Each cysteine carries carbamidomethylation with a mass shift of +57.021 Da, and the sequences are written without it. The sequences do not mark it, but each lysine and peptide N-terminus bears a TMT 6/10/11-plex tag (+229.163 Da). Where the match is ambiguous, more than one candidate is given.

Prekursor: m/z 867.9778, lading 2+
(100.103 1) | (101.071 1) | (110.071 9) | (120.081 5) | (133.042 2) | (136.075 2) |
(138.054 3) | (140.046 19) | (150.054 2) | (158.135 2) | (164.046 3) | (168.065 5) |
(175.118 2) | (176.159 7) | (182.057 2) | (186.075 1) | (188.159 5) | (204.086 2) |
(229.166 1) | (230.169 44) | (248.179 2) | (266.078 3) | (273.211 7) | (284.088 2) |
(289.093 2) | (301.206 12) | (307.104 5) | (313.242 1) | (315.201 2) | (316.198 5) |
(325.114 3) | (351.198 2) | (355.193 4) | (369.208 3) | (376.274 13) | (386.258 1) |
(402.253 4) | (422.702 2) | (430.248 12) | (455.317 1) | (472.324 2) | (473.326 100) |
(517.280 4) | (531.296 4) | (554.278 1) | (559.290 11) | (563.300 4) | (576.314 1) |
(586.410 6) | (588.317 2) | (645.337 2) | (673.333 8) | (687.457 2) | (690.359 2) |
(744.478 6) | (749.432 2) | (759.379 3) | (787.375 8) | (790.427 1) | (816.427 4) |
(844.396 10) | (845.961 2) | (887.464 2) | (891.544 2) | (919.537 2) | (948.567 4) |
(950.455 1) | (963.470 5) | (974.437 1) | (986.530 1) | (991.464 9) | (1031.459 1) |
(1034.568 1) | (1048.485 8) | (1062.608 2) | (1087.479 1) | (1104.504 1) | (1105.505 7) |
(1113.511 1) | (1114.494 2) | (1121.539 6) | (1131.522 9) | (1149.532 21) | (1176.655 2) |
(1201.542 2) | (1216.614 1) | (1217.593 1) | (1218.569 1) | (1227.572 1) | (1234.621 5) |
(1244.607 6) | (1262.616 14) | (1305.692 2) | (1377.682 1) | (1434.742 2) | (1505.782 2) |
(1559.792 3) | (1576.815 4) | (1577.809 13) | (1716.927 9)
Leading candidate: AEENNGFGTIPK
Confidence in the match: 99%
Mods: only the fixed ones
Chemical formula: C71[13C]8H125N17[15N]2O24
Monoisotopic mass: 1733.9354 Da
Explained intensity: 65%
Protein match: Stimulator of interferon genes protein (v1g246111, A7SLZ2)
Residues: 4-15
Organism: Nematostella vectensis
Assignments: immonium F 120.081, intact tag 230.169, a1 273.211, b1 301.206, y1 376.274, a2 402.253, b2 430.248, y2-H2O 455.317, y2 473.326, a3 531.296, b3 559.290, y3 586.410, a4 645.337, b4 673.333, y4 687.457, y5 744.478, a5 759.379, b5 787.375, b6 844.396, y6 891.544, y7 948.567, a7 963.470, b7-NH3 974.437, b7 991.464, b8-NH3 1031.459, b8 1048.485, y8 1062.608, a9 1121.539, b9-H2O 1131.522, b9 1149.532, y9 1176.655, a10 1234.621, b10-H2O 1244.607, b10 1262.616, y10 1305.692, y11 1434.742

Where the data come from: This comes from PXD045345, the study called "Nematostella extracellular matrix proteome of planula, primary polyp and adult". Sample species: Nematostella vectensis. Experimental condition: material: decellularized mesoglea (extracellular matrix). The proteins had been digested by trypsin. MS instrument: Q Exactive.